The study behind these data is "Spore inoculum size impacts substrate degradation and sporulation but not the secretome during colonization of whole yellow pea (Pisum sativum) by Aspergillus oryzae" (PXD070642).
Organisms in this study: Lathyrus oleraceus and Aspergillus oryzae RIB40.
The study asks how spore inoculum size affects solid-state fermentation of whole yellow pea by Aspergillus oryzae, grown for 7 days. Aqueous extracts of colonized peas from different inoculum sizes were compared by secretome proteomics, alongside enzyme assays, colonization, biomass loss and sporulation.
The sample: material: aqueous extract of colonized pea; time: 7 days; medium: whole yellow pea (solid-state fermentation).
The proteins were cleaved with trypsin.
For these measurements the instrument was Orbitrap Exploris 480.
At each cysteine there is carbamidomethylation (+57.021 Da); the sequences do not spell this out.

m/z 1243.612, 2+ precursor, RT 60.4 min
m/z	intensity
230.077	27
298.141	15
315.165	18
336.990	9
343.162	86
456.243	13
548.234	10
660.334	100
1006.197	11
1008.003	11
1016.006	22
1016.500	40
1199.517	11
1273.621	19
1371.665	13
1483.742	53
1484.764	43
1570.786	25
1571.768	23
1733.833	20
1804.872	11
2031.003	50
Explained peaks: y6 = 660.334, y12 = 1273.621, y14 = 1483.742, y15 = 1570.786, y16 = 1733.833, y17 = 1804.872, y19 = 2031.003, y19++ = 1016.006, b2 = 230.077, b3 = 343.162, b4 = 456.243, a3 = 315.165, int(PEA) = 298.141, int(PEAYS) = 548.234, y19++ isotope = 1016.500
Rank 1: NDILPEAYSPLGSQNQVPTTGER, probability 0.90
Calculated monoisotopic mass: 2485.2085 Da | Cleavages seen: 9 of 22 | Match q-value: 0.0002 | From protein: D-xylose reductase [NAD(P)H] (AO090003001045, Q2UJW6) | Protein's organism: Aspergillus oryzae | Order not shown by the fragments: N1-D2, P5-E6, P10-L11, G12-V17, P18-R23